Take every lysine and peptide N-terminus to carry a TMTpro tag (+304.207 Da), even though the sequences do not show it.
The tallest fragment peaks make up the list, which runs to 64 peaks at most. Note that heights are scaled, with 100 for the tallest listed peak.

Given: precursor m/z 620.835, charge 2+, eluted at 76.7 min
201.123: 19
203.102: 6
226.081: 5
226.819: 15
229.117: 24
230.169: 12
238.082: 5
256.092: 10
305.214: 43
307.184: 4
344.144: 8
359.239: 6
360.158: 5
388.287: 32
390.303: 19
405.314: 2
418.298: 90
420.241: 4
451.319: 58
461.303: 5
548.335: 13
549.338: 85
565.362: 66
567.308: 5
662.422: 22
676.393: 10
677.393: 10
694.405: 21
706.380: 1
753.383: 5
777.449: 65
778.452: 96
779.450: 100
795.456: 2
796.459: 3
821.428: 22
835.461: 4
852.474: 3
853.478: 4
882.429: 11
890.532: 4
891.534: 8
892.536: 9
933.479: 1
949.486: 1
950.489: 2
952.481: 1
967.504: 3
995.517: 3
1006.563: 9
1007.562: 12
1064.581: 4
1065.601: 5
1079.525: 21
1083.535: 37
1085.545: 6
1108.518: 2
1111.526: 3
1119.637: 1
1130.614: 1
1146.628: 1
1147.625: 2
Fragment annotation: 305.214 (cleaved tag), 821.428 (y6), 882.429 (b4), 359.239 (y3), 753.383 (b3), 567.308 (b2), 420.241 (b1), 995.517 (b5)
Top hit: DFWELAR (90%)
Formula: C52[13C]7H86N12[15N]2O15
Bond coverage: 5 of 6
Source protein: Membrane-bound lytic murein transglycosylase D (mltD, Q6MNV5)
Location: 205-211
Protein's organism: Bdellovibrio bacteriovorus
Order taken from the database: A6-R7
Looks chimeric with: IMIDLDGTENK [z=3] - 451.319 (y1), 549.338 (b2), 565.362 (y2), 662.422 (b3), 694.405 (y3), 777.449 (b4), 795.456 (y4), 852.474 (y5), 890.532 (b5), 967.504 (y6)

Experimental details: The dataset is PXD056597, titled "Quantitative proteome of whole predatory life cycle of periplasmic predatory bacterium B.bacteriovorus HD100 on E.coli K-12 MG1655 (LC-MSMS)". The sample was prepared from Bdellovibrio bacteriovorus HD100. Conditions of this sample: strain: HD100 and K-12 MG1655; material: cell pellet; genotype: wild type; medium: Ca/HEPES buffer. Protein cleavage by trypsin. Instrument: Orbitrap Fusion Lumos.